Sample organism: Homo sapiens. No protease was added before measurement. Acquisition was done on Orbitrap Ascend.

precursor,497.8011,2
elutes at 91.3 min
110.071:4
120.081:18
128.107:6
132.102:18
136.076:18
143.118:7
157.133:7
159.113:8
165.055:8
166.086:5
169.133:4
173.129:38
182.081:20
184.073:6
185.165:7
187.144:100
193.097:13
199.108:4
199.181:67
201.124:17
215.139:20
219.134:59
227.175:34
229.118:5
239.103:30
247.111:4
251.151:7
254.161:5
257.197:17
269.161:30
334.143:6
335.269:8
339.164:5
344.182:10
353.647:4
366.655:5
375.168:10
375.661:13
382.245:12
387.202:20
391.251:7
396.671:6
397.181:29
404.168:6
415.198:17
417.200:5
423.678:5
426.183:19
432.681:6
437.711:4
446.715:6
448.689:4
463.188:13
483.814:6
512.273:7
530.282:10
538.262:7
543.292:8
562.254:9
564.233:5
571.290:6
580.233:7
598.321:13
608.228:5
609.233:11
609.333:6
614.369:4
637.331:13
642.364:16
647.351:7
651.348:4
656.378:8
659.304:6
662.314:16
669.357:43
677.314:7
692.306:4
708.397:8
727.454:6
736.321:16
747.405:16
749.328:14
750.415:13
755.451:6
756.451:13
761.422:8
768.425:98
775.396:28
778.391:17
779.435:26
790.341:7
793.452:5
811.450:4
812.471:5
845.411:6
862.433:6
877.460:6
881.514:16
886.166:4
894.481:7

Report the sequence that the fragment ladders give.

A neutral mass of 993.588 Da follows from the precursor at m/z 497.8011 with charge 2+.

y ladder, read from the C-terminal end, beginning with water plus a proton (19.018):
y1 132.102: +113.084 = L/I
y2 269.161: +137.059 = H
y3 382.245: +113.084 = L/I
y5 598.321: +216.076 = a gap that could be C + L/I, or D + T, or E + S
y6 669.357: +71.036 = A
y7 768.425: +99.068 = V
y8 881.514: +113.089 = L/I
MH+ exceeds the last y ion by 113.08, corresponding to L/I

Together the steps give LLVA<gap 216.076>LHL, with each open stretch written as its mass. Leu and Ile weigh the same, so both are written L.

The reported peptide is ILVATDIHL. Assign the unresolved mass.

TD weighs 216.075, for the gap of 216.076.
The whole peptide comes to 993.586 Da, against 993.588 measured.

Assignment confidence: confident, 99%
Explained peaks: 132.102 = y1; 269.161 = y2; 382.245 = y3; 598.321 = y5; 669.357 = y6; 768.425 = y7; 881.514 = y8; 227.175 = b2; 251.151 = y2-H2O; 651.348 = y6-H2O; 750.415 = y7-H2O; 199.181 = a2; 110.071 = imm. H